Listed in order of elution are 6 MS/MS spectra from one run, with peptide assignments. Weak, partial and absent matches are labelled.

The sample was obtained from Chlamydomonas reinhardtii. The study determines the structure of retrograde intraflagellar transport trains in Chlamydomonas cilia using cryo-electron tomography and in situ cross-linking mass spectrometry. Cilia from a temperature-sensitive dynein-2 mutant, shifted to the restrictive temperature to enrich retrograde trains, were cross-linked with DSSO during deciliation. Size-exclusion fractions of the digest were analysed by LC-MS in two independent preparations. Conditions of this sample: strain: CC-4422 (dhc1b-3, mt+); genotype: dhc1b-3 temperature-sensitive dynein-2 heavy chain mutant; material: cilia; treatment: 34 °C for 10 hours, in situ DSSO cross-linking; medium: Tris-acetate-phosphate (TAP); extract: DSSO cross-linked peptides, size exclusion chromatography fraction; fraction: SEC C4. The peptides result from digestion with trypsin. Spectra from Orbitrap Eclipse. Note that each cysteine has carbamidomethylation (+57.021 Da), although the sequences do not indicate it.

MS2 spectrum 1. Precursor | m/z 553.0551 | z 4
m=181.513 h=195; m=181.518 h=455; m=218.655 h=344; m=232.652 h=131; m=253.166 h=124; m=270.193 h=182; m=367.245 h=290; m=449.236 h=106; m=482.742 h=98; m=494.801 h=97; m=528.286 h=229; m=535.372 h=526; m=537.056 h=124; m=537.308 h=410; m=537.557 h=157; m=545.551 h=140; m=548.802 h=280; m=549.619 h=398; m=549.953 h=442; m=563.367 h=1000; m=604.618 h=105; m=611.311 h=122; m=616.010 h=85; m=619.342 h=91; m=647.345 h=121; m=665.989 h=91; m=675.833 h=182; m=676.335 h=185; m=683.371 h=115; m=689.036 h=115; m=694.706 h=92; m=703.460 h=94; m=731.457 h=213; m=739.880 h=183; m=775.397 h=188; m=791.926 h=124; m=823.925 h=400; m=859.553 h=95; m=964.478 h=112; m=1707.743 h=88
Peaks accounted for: b5 = 563.367, a5 = 535.372, y15³⁺ isotope = 549.953, y15²⁺ = 823.925, y15³⁺ = 549.619, b3 = 367.245, precursor-NH3⁴⁺ = 548.802, b7 = 731.457, y14²⁺ = 775.397, y12²⁺ isotope = 676.335, y13²⁺ = 739.880, y12²⁺ = 675.833, b2 = 270.193, b4²⁺ = 232.652, precursor-CH4SO⁴⁺ = 537.056, y15-CH4SO²⁺ = 791.926, b2-NH3 = 253.166, y11²⁺ = 611.311, y18³⁺ = 647.345, internal PAKEEK = 683.371, y9 = 964.478, y4 = 449.236, y9²⁺ = 482.742, b9²⁺ = 494.801, b8 = 859.553, a7 = 703.460, y6 = 619.342
Sequence: IRPPVPAKEEKPTM(ox)GLTSNK (prob. 0.99)
Calculated mass: 2208.1936 Da
Precursor error: -1.1 ppm
Intensity explained: 71%
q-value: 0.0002

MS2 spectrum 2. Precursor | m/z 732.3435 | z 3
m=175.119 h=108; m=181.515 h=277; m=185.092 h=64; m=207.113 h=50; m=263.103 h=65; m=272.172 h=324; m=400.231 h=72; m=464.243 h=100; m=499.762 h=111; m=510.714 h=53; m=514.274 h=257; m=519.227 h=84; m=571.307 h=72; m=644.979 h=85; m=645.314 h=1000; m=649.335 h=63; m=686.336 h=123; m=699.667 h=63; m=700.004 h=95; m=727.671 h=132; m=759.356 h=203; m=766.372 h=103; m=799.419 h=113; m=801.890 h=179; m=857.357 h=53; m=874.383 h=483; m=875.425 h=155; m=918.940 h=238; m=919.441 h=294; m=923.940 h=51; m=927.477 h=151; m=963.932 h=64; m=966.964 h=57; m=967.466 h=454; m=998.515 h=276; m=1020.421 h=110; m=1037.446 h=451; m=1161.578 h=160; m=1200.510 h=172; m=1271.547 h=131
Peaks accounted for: y1 = 175.119, y17³⁺ = 644.979, y10²⁺ = 571.307, b2 = 263.103, y17²⁺ = 966.964
Sequence: (ac)-GYPSFACTQHDKLALSSDR (prob. 0.60); something else (prob. 0.40)

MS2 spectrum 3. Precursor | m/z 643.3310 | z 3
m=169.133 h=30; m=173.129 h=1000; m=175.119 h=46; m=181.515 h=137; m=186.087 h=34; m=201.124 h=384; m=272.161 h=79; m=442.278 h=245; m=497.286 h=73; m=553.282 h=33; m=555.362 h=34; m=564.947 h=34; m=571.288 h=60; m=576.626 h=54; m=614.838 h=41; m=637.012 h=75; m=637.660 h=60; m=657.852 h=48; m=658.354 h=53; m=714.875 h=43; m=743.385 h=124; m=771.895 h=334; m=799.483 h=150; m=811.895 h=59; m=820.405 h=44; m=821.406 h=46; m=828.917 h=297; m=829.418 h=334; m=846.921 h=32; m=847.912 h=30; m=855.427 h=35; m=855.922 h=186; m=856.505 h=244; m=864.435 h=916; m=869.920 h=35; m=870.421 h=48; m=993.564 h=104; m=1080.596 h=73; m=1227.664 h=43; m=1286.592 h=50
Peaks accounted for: a2 = 173.129, y17²⁺ = 864.435, b2 = 201.124, y16²⁺ isotope = 829.418, y15²⁺ = 771.895, y16²⁺ = 828.917, y4 = 442.278, y8 = 856.505, y17-NH3²⁺ = 855.922, y7 = 799.483, y14²⁺ = 743.385, y9 = 993.564, b3 = 272.161, y9²⁺ = 497.286, y10 = 1080.596, precursor-NH3³⁺ = 637.660, y17³⁺ = 576.626, y12²⁺ isotope = 658.354, y12²⁺ = 657.852, y1 = 175.119, y16-NH3²⁺ = 820.405, y13²⁺ = 714.875, y11 = 1227.664, y17-H2O²⁺ = 855.427, y5 = 555.362, internal AN = 186.087
Sequence: SIANGGNSFSHGPFLPVAR (prob. 0.99)
Calculated mass: 1926.9700 Da
Precursor error: +0.6 ppm
Intensity explained: 88%
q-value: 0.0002

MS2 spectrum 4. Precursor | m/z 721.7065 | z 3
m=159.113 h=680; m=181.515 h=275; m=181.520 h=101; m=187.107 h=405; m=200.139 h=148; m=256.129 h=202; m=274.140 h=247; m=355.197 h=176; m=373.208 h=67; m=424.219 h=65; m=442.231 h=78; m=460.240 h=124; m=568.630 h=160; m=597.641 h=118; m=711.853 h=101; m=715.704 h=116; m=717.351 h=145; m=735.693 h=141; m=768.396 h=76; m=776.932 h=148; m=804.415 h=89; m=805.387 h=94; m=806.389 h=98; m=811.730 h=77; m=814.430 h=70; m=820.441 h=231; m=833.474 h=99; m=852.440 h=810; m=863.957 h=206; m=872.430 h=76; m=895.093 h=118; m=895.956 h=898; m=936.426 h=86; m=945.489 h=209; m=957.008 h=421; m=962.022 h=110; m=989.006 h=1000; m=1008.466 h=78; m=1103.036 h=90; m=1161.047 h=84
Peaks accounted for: y19²⁺ = 989.006, y17²⁺ = 895.956, y16²⁺ = 852.440, a2 = 159.113, y19-CH4SO²⁺ = 957.008, b2 = 187.107, b3 = 274.140, y16-CH4SO²⁺ = 820.441, y18²⁺ = 945.489, y17-CH4SO²⁺ = 863.957, b3-H2O = 256.129, b4-H2O = 355.197, b5 = 460.240, precursor-H2O³⁺ = 715.704, y13²⁺ = 711.853, b5-H2O = 442.231, y14²⁺ = 768.396, b4 = 373.208
Sequence: SVSVSPALESRPLSSM(ox)ASSVR (prob. 0.90)
Calculated mass: 2162.1001 Da
Precursor error: -1.1 ppm
Intensity explained: 71%
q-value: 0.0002

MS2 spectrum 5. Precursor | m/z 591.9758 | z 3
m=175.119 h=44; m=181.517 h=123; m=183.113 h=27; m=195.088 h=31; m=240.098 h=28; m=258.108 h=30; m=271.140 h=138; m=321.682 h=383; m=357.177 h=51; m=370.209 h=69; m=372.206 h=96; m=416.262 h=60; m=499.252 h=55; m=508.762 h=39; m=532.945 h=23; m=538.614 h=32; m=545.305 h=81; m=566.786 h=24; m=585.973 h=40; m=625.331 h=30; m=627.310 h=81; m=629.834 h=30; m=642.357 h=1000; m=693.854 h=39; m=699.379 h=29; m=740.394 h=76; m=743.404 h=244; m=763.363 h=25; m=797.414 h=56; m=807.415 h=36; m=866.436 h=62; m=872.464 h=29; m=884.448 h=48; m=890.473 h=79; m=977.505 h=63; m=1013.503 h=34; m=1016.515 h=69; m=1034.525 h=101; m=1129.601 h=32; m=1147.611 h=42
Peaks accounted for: y5 = 642.357, y5²⁺ = 321.682, y6 = 743.404, b3 = 271.140, y9 = 1034.525, y6²⁺ = 372.206, b6 = 627.310, y4 = 545.305, y7 = 890.473, b7 = 740.394, b4 = 370.209, y9-H2O = 1016.515, y8 = 977.505, b9-H2O = 866.436, y3 = 416.262, b8 = 797.414, b5 = 499.252, internal QVE = 357.177, b9 = 884.448, y1 = 175.119, y10 = 1147.611, precursor-H2O³⁺ = 585.973, y9-H2O²⁺ = 508.762, y12-H2O²⁺ = 693.854, y14-H2O²⁺ = 807.415, b10-H2O = 1013.503, y10-H2O = 1129.601, y5-NH3 = 625.331, internal EQ = 258.108, y7-H2O = 872.464, internal EQ-H2O = 240.098
Sequence: AAQVEQLGSFTPEQLR (prob. 0.99)
Calculated mass: 1772.9057 Da
Precursor error: -0.1 ppm
Intensity explained: 90%
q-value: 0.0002

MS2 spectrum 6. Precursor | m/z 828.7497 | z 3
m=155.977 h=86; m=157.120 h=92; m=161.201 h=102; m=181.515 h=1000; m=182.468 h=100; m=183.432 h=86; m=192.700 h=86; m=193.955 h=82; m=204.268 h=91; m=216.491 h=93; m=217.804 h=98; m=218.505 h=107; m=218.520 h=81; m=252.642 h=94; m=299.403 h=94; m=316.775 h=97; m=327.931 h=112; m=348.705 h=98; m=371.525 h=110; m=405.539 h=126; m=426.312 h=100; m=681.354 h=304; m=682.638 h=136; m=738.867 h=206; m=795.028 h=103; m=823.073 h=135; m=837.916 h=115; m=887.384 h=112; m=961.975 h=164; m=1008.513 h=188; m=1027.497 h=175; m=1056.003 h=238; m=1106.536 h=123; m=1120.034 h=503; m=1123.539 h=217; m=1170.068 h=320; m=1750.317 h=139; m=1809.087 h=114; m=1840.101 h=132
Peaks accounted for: b18²⁺ = 1120.034, y11²⁺ = 681.354, b17²⁺ = 1056.003, b9 = 1123.539, y12²⁺ = 738.867, b8 = 1008.513, b16²⁺ = 1027.497, b15²⁺ = 961.975, precursor-NH3³⁺ = 823.073
Sequence: VFYDRLVDDTDRQWLMGQVK (prob. 0.90)
Calculated mass: 2483.2267 Da
Precursor error: +0.2 ppm
Intensity explained: 34%
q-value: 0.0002